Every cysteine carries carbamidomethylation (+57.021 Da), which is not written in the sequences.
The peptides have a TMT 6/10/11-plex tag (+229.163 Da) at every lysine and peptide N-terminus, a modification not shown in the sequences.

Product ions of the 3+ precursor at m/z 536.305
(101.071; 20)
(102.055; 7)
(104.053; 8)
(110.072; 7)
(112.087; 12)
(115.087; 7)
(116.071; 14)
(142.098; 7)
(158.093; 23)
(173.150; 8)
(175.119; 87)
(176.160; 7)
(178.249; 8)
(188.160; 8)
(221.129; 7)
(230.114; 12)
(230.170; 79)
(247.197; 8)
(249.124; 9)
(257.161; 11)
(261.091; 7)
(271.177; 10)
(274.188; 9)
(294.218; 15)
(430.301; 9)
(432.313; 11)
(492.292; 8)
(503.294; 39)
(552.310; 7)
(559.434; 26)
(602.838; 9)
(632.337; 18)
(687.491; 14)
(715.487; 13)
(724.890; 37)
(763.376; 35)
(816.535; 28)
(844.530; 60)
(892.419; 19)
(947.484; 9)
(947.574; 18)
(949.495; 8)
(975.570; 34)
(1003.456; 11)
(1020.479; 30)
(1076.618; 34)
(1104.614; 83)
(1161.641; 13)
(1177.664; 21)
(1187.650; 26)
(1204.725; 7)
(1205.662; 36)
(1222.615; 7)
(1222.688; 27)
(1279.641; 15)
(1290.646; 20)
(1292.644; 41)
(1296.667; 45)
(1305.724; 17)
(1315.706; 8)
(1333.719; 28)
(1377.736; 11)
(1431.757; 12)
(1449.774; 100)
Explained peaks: y1+ +R at 175.119, y2+ +V at 274.188, y4+ +TQ at 503.294, y5+ +E at 632.337, y6+ +M at 763.376, y7+ +E at 892.419, y8+ +Q at 1020.479, b1++ +K at 294.218, b2+ +Q at 715.487, b3+ +E at 844.530, b4+ +M at 975.570, b5+ +E at 1104.614, b6+ +T at 1205.662, b7+ +Q at 1333.719, y1-NH3+ at 158.093, y2-NH3+ at 257.161, y8-NH3+ at 1003.456, b6-H2O+ at 1187.650, b7-H2O+ at 1315.706, a1+ at 559.434, a2+ at 687.491, a3+ at 816.535, a4+ at 947.574, a5+ at 1076.618, a6+ at 1177.664, a7+ at 1305.724, internal TQ at 230.114, internal EM at 261.091, imm Q at 101.071, imm E at 102.055, imm M at 104.053, imm R-NH3 at 112.087, tag ion at 230.170
Candidates, best first:
1. KQEMETQVR (99%)
Modified residues: only the fixed ones; Explained intensity: 64%; Bond coverage: 8 of 8; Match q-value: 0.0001; Precursor neutral mass: 1605.893 Da

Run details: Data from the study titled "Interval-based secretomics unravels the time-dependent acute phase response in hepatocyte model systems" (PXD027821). Source species: Homo sapiens. Conditions of this sample: material: secretome (cell culture supernatant). The peptides result from digestion with trypsin. Spectrometer: Q Exactive.